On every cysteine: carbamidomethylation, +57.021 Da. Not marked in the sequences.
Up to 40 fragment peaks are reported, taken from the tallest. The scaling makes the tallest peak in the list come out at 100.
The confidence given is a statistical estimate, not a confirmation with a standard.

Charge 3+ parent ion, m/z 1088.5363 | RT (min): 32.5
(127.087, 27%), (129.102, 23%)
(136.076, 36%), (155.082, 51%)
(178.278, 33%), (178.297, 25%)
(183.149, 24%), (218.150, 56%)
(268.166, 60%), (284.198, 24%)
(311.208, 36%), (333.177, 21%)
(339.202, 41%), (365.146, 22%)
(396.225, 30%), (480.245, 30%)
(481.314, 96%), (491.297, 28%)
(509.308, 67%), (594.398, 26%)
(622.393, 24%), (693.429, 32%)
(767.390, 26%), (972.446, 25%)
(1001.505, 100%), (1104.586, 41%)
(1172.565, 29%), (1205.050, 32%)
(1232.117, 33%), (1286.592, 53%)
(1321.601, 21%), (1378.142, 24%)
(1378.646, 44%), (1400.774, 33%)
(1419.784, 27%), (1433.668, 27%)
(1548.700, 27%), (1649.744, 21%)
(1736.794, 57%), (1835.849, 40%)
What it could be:
1. GPLAGILAYTEDQVVSTDFNGNPHSSIFDAK	confident, 99%
Formula: C145H219N37O49
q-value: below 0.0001
Species: Mus musculus
Residues the ladder does not order: G1-P2, Y9-V14, G21-N22, P23-H24, S25-I27, A30-K31
Fragment annotation:
a2 127.087
y1-H2O 129.102
immonium Y 136.076
b2 155.082
y2 218.150
b3 268.166
GIL internal 284.198
a4 311.208
y3 333.177
b4 339.202
b5 396.225
y4 480.245
a6 481.314
b6-H2O 491.297
b6 509.308
a7 594.398
b7 622.393
b8 693.429
y7 767.390
y9 1001.505
y11 1172.565
y12 1286.592
y24 2+ 1321.601
y25 2+ 1378.142
y25 2+ 13C 1378.646
y13 1433.668
y14 1548.700
y15 1649.744
y16 1736.794
y17 1835.849

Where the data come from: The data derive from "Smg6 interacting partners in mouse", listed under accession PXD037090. The biological source of the sample is Mus musculus. Conditions of this sample: material: chromatoid body from testis; genotype: control (Smg6 floxed, Ngn3-Cre negative); extract: DDX4 immunoprecipitation (chromatoid body isolation). Proteins were proteolysed with trypsin. Fragmentation: HCD; instrument: LTQ Orbitrap Elite.